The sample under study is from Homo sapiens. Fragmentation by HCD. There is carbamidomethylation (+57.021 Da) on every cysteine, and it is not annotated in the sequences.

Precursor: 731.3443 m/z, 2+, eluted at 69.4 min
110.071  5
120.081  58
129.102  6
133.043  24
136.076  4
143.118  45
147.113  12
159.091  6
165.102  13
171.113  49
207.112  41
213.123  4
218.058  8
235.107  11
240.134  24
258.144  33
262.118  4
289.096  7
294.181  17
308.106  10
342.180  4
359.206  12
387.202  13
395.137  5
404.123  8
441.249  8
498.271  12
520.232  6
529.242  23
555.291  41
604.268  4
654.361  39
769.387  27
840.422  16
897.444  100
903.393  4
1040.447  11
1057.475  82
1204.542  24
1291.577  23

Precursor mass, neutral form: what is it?
The m/z less the proton mass (1.00728), all multiplied by 2, is 1460.674 Da.

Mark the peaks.
147.113 is y1 +K, 294.181 is y2 +F, 441.249 is y3 +F, 498.271 is y4 +G, 555.291 is y5 +G, 654.361 is y6 +V, 769.387 is y7 +D, 840.422 is y8 +A, 897.444 is y9 +G, 1057.475 is y10 +C, 529.242 is y10++, 1204.542 is y11 +F, 1291.577 is y12 +S, 171.113 is b2 +GL, 258.144 is b3 +S, 129.102 is y1-H2O, 1040.447 is y10-NH3, 520.232 is y10-H2O++, 240.134 is b3-H2O, 387.202 is b4-H2O, 143.118 is a2, 207.112 is int SF-CO, 218.058 is int CG, 235.107 is int SF, 262.118 is int GGF, 289.096 is int CGA, 308.106 is int FC, 395.137 is int SFC, 404.123 is int CGAD, 120.081 is imm F, 133.043 is imm C(cam)

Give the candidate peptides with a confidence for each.
GLSFCGADVGGFFK
Confidence: 99%